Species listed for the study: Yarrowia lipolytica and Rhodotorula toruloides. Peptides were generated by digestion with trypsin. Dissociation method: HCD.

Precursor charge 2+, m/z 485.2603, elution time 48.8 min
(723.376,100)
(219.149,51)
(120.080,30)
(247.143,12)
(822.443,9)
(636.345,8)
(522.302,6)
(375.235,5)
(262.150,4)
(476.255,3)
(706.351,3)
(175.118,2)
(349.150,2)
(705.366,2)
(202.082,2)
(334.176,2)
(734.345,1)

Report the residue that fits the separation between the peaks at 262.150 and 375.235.
Observed 113.085, residue mass 113.084, matched to leucine or isoleucine (L/I).

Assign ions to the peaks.
- imm. F, 120.08
- y1, 175.12
- int. SN, 202.08
- a2, 219.15
- b2, 247.14
- y2, 262.15
- b3, 334.18
- int. SNF, 349.15
- y3, 375.24
- precursor-H2O 2+, 476.26
- y4, 522.30
- y5, 636.35
- y6-H2O, 705.37
- y6-NH3, 706.35
- y6, 723.38
- y7, 822.44

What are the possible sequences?
FVSNFISR
Probability correct: 0.99
Next best: none in contention